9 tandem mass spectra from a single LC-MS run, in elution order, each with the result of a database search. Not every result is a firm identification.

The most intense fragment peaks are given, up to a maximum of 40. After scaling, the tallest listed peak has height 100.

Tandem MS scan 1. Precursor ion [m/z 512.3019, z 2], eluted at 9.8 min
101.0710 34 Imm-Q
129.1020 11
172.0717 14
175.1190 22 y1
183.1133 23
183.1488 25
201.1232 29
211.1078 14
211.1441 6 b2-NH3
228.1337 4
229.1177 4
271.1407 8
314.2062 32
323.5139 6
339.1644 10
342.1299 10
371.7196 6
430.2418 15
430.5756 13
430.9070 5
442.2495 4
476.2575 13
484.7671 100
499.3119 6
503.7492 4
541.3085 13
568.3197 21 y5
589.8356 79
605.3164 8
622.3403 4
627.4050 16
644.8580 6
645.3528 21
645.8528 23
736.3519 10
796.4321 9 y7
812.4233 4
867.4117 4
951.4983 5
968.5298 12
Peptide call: KVLDPAQPR
Reliability: 90%
Competing matches: none
Molecular formula: C45H78N14O13 | Calculated monoisotopic mass: 1022.5873 Da | Observed mass: 1022.589 Da

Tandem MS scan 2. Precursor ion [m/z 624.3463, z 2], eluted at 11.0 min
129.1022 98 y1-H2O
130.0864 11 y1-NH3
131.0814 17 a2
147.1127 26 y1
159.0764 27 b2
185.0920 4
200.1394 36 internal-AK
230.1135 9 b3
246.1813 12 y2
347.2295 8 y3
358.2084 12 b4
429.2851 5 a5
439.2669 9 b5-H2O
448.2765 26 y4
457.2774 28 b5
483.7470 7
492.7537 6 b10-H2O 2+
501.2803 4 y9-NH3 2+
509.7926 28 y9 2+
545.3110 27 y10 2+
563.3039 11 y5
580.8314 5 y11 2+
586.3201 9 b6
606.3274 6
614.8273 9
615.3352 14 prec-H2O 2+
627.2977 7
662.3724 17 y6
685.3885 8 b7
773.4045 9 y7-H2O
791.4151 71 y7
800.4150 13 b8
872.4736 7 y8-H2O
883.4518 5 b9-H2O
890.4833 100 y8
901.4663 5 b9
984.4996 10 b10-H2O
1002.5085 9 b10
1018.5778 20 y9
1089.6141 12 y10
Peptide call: SAAKVEVDTTVK
Reliability: 99%
Competing matches: none
Molecular formula: C53H94N14O20 | Calculated monoisotopic mass: 1246.6769 Da | Observed mass: 1246.678 Da

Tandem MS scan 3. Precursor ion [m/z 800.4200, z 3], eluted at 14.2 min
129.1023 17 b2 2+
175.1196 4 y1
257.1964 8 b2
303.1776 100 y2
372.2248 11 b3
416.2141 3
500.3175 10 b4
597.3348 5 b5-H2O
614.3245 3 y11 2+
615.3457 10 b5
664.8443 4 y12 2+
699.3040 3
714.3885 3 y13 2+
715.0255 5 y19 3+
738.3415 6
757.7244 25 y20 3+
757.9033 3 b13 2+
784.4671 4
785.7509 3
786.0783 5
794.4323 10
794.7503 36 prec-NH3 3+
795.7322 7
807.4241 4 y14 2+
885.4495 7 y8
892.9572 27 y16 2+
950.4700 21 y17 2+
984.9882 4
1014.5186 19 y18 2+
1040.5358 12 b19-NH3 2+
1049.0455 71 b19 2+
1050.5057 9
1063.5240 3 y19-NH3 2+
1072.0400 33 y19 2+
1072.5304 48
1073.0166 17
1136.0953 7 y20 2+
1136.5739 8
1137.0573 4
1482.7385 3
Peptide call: KKDKDGNWVTSVRPTTPADQR
Reliability: 99%
Competing matches: none
Molecular formula: C102H167N33O34 | Calculated monoisotopic mass: 2398.2353 Da | Observed mass: 2398.238 Da

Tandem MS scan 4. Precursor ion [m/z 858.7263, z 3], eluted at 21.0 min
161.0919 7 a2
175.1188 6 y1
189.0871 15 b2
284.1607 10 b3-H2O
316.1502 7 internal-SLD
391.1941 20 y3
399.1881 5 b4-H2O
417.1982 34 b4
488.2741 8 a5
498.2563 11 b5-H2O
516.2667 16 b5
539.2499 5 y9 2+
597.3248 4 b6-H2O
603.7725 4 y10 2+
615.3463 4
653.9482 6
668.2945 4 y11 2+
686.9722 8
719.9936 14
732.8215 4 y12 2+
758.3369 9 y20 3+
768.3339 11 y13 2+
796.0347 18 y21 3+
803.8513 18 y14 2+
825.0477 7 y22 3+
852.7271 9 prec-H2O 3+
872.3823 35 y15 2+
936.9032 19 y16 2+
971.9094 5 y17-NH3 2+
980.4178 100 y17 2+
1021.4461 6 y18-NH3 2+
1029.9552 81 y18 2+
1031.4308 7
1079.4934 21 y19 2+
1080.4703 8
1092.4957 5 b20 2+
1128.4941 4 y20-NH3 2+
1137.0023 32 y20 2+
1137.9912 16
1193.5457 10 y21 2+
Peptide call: TSLDVVSEHAAEEESARQEDSER
Reliability: 99%
Competing matches: none
Molecular formula: C102H164N32O46 | Calculated monoisotopic mass: 2573.1477 Da | Observed mass: 2573.157 Da

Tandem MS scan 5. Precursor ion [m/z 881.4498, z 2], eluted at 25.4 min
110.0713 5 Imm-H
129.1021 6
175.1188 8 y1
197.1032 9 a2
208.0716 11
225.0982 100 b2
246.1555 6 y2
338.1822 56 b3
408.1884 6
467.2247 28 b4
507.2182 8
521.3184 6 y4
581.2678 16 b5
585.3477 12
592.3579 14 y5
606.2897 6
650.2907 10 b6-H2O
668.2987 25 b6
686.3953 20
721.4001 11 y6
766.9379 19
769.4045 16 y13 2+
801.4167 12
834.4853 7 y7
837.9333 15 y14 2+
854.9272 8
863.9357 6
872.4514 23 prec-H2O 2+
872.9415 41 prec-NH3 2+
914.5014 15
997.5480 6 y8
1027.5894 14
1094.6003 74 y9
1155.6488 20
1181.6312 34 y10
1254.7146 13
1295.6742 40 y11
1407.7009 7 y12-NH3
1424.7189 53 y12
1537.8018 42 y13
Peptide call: SHLENSPYLEAFKAR
Reliability: 99%
Competing matches: none
Molecular formula: C79H120N22O24 | Calculated monoisotopic mass: 1760.8846 Da | Observed mass: 1760.885 Da
Probable second peptide in the scan: AGSQYVQLLDTPANRK [z=2] - 507.2182 -> b5; 585.3477 -> y5; 606.2897 -> b6; 686.3953 -> y6; 801.4167 -> y7; 914.5014 -> y8; 1027.5894 -> y9; 1155.6488 -> y10; 1254.7146 -> y11

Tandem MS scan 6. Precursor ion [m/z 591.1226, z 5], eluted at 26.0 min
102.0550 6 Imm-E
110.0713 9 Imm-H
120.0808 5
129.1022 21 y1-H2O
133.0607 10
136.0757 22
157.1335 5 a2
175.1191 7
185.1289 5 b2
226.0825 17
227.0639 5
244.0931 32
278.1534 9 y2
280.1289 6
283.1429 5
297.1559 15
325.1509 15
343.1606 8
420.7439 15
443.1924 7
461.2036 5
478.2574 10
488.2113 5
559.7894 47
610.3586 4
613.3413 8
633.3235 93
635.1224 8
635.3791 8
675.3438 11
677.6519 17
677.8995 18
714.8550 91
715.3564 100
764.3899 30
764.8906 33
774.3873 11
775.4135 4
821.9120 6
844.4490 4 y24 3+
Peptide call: LAVHPHAQGKGIGEILCHAAIDKAKDMK
Reliability: 60%
Competing matches: none
Observed mass: 2950.577 Da

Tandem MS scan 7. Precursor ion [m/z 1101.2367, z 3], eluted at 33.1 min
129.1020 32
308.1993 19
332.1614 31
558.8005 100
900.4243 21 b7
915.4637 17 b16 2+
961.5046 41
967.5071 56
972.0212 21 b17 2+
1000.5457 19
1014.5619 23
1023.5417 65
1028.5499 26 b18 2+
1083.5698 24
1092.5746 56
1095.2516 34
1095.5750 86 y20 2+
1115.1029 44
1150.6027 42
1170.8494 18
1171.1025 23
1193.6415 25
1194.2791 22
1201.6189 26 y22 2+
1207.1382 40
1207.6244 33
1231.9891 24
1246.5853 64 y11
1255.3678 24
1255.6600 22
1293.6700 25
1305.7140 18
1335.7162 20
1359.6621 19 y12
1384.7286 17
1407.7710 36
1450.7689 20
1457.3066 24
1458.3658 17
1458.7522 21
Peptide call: ENYKLHDPDSPLLLGHLLPSDTVQQGMQR
Reliability: 60%
Competing matches: none
Observed mass: 3300.688 Da

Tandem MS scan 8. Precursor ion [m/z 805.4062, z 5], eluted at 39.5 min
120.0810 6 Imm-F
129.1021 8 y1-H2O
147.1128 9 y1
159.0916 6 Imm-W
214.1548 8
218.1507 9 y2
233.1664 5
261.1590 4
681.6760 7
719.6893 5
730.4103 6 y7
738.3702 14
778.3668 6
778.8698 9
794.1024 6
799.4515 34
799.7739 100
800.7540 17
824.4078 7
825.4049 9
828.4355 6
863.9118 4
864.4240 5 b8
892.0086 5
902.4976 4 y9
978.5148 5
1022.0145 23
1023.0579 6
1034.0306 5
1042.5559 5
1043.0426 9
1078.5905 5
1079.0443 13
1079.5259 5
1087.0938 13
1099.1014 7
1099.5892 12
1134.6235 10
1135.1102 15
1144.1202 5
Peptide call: KMEVSTSTDGATWFPLAATENMPKEWVITAPEGTKAK
Reliability: 60%
Competing matches: none
Observed mass: 4021.995 Da

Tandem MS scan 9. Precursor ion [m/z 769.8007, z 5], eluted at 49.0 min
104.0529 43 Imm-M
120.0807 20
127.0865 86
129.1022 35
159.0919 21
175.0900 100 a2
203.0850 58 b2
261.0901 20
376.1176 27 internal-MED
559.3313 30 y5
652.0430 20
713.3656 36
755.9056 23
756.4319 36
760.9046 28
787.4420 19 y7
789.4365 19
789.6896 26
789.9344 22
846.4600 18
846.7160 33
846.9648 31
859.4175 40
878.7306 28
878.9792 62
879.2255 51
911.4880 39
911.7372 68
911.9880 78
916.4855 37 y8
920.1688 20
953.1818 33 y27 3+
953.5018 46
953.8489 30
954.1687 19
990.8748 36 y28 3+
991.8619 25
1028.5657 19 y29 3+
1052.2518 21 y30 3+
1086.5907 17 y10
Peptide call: AMMEDIAILTGGKCITEDLGIKLENVGIEDLGQAKR
Reliability: 90%
Competing matches: none
Molecular formula: C164H282N44O55S3 | Calculated monoisotopic mass: 3843.9784 Da | Observed mass: 3843.967 Da

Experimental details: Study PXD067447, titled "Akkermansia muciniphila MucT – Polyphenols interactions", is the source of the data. The material is from Akkermansia muciniphila ATCC BAA-835. Proteins were digested with trypsin. Instrument used: Orbitrap Exploris 480. Fragmentation used: HCD.